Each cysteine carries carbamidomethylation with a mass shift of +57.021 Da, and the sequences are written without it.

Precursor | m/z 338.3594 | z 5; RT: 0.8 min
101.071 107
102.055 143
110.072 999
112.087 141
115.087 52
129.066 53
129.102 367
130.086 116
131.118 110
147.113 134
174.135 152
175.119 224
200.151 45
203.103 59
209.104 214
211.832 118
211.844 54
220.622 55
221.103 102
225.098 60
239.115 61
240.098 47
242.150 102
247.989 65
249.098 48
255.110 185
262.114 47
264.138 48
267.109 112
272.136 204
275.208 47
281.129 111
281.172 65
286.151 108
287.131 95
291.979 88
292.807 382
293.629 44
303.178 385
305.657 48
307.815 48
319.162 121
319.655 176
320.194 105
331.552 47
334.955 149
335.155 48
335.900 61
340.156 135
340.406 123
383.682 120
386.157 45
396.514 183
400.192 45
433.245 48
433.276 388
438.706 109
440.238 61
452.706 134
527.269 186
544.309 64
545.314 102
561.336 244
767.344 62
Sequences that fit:
1. DRQTHEHEQSHQR: 0.99
Modified residues: none
Theoretical neutral mass: 1686.7571 Da
Taxon: Homo sapiens
Precursor neutral mass: 1686.761 Da
Residues whose order the peaks leave open: D1-R2, E8-Q9
Explained peaks:
101.071	Imm-Q
102.055	Imm-E
110.072	Imm-H
112.087	Imm-R-NH3
175.119	y1
220.622	y3++
221.103	int. TH-H2O
225.098	int. SH
239.115	int. TH
249.098	int. HE-H2O
255.110	b2-NH3
264.138	y4++
267.109	int. HE
272.136	b2
286.151	y2-NH3
303.178	y2
307.815	y7+++
319.162	y5-H2O++
319.655	b5++
334.955	precursor-NH3^5
335.155	precursor-NH3^5 13C
383.682	y6-H2O++
396.514	y9+++
400.192	b3
440.238	y3
452.706	b7++
527.269	y4
767.344	b6

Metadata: Sample species: Homo sapiens. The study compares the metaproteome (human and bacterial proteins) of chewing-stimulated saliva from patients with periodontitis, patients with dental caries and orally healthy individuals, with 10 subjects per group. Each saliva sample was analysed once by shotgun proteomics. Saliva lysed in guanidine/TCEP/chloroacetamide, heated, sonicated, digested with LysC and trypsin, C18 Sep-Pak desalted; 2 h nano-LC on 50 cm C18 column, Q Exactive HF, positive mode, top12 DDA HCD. Sample conditions: material: stimulated saliva; extract: LysC and trypsin digest; method: nano-LC C18 reversed phase, Q Exactive HF, top12 DDA HCD. The proteins underwent trypsin digestion. These are HCD spectra.